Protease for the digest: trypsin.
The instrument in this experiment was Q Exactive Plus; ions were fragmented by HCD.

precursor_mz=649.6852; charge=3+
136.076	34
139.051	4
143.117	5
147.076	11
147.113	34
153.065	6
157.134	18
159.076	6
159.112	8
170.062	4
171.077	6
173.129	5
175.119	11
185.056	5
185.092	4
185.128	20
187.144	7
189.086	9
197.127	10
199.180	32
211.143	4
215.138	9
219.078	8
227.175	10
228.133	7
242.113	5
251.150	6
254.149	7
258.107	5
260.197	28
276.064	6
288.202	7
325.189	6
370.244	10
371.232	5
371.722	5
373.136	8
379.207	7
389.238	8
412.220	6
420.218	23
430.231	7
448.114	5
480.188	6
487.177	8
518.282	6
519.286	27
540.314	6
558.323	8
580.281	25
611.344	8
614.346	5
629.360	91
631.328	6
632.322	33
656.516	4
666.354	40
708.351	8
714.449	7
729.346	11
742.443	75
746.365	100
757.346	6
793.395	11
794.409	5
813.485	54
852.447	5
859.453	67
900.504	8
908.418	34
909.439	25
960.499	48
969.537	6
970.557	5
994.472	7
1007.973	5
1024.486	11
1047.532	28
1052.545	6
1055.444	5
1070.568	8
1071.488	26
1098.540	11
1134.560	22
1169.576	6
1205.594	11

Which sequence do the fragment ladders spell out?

Precursor m/z 649.6852 at 3+ works out to 1946.034 Da neutral mass.

The y-ion series, read from the C-terminus, with a start of 19.018 (water plus a proton):
y1 147.113: +128.095 = K
y2 260.197: +113.084 = L/I
y3 389.238: +129.041 = E
y4 518.282: +129.044 = E
y5 632.322: +114.040 = N
y6 746.365: +114.043 = N
y7 859.453: +113.088 = L/I
y8 960.499: +101.046 = T
y9 1047.532: +87.033 = S
y10 1134.560: +87.028 = S
y11 1205.594: +71.034 = A
What is left from the last y ion to MH+: 741.45 = an open gap

b ions, from the N-terminus, starting at a proton (1.007):
b 370.244: +369.237 = an open gap
b 558.323: +188.079 = a gap consistent with G + M, or S + T
b 629.360: +71.037 = A
b 742.443: +113.083 = L/I
b 813.485: +71.042 = A
b 900.504: +87.019 = S

These singly charged ions give only part of the sequence: <369.237><188.079>ALASSTLNNEELK. Mass does not tell L from I, so L stands for either.

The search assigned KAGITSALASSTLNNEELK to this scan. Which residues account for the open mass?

369.237 = KAGI (calculated 369.238)
188.079 = TS (calculated 188.080)
Total: 1946.032 Da calculated, 1946.034 Da from the precursor.

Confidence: almost certain
Fragment annotation:
ion	m/z
y1	147.113
internal AL-CO	157.134
internal SA	159.076
internal TS-H2O	171.077
internal AL	185.128
internal IT-CO	187.144
internal TS	189.086
internal IT-H2O	197.127
internal IT	215.138
internal LN	228.133
y2	260.197
b4	370.244
y3-H2O	371.232
b8++	371.722
internal NEE	373.136
y3	389.238
y7++	430.231
internal NNEE	487.177
y4	518.282
b6-H2O	540.314
b6	558.323
b7-H2O	611.344
b7	629.360
y5	632.322
a8	714.449
y6-NH3	729.346
b8	742.443
y6	746.365
b9	813.485
y7	859.453
b10	900.504
y8	960.499
b11-H2O	969.537
y9	1047.532
b12-H2O	1070.568
y10	1134.560
y11	1205.594